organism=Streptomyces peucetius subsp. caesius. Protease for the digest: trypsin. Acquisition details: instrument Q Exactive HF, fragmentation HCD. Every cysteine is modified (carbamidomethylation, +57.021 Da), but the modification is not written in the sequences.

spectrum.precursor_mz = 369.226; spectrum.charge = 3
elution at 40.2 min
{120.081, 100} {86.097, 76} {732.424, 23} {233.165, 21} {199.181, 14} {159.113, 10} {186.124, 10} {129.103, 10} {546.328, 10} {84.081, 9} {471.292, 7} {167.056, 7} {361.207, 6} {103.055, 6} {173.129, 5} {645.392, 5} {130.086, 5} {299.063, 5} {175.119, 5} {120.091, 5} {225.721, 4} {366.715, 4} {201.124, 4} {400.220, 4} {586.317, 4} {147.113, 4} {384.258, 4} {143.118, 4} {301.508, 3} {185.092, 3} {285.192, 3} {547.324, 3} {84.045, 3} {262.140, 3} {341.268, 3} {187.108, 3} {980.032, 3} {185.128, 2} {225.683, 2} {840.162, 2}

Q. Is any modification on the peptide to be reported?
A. No, there is none to report.

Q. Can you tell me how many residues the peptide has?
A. Number of residues: 10.

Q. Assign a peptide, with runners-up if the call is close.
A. FLISVGKVDK
P(correct): 99%

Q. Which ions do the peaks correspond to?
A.
  84.081 imm(K-NH3)
  86.097 imm(L/I)
  120.081 imm(F)
  129.103 y1-H2O
  130.086 y1-NH3
  147.113 y1
  159.113 int. SV-CO
  173.129 int. IS-CO
  186.124 int. GK
  187.108 int. SV
  201.124 int. IS
  233.165 a2
  262.140 y2
  285.192 int. VGK
  361.207 y3
  366.715 y7 2+
  384.258 int. VGKV
  400.220 int. GKVD
  471.292 y4-H2O
  546.328 y5
  645.392 y6
  732.424 y7

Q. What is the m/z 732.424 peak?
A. That's y7 at m/z 732.424, in other words the last 7 residues (SVGKVDK), charge 1+.